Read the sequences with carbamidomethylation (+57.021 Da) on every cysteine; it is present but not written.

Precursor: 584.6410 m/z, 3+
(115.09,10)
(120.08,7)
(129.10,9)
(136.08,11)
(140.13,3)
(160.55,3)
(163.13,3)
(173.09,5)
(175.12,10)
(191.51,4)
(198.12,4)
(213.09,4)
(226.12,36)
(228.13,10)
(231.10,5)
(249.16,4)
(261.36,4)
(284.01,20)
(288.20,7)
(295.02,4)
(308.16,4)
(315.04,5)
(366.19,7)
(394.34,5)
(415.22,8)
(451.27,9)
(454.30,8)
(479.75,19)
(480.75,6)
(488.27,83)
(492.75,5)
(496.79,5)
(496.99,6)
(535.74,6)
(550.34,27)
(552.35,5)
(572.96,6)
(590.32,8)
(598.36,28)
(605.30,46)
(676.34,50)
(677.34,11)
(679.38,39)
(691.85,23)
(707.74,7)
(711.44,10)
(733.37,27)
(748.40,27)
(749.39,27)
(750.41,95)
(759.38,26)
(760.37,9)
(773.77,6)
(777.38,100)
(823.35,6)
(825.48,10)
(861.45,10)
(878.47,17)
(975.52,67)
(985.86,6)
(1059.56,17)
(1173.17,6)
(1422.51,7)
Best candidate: RFVSDATPQAEVYLR (confidence 99%)
Mods: none
Chemical formula: C78H122N22O24
Calculated mass: 1750.9002 Da
Error: +0.5 ppm
Share of listed intensity explained: 68%
Species: Homo sapiens
Residues the ladder does not order: R1-D5
Fragment matches:
* 175.12 = y1
* 288.20 = y2
* 451.27 = y3
* 550.34 = y4
* 679.38 = y5
* 750.41 = y6
* 878.47 = y7
* 975.52 = y8
* 488.27 = y8²⁺
* 605.30 = b5
* 676.34 = b6
* 777.38 = b7
* 861.45 = y7-NH3
* 479.75 = y8-NH3²⁺
* 1059.56 = y9-NH3
* 759.38 = b7-H2O
* 760.37 = b7-NH3
* 492.75 = b9-H2O²⁺
* 749.39 = a7
* 173.09 = int. AT
* 198.12 = int. PQ-CO
* 226.12 = int. PQ
* 120.08 = imm. F
* 136.08 = imm. Y

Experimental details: Sample organism: Homo sapiens. How were the ions fragmented? By HCD.